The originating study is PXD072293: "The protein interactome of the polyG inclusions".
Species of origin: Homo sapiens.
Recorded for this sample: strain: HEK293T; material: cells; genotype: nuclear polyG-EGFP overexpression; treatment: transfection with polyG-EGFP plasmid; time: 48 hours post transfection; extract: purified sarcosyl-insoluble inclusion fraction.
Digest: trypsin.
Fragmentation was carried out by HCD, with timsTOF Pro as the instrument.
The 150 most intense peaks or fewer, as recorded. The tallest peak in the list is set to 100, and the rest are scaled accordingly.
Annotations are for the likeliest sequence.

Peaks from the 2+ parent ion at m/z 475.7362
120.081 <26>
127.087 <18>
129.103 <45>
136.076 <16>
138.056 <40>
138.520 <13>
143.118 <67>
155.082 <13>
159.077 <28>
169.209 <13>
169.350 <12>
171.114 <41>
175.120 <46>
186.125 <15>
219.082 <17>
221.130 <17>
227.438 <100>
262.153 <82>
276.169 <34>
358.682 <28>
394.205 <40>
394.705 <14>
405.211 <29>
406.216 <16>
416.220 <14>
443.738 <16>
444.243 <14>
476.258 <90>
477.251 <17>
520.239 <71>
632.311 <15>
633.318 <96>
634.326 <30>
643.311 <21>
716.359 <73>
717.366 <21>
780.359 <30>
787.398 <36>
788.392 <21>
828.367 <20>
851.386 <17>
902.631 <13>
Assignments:
ion	m/z
a(2)+	143.118
b(2)+	171.114
y(1)+	175.120
y(2)+	276.169
y(3)+	405.211
y(3)+ 13C	406.216
p-CH4SO++	443.738
p-CH4SO++ 13C	444.243
y(4)+	520.239
y(5)+	633.318
y(5)+ 13C	634.326
y(6)-CH4SO+	716.359
y(6)-CH4SO+ 13C	717.366
y(6)+	780.359
y(7)-CH4SO+	787.398
Putative peptide: VAM[Oxidation]IDETR, probability 0.99
Chemical formula: C38H67N11O15S
Intensity explained: 45%
Cleavages seen: 6 of 7
Protein: MICOS complex subunit MIC60 (IMMT, Q16891)
Residues: 645-652
Order not fixed by the main ion series: V1-A2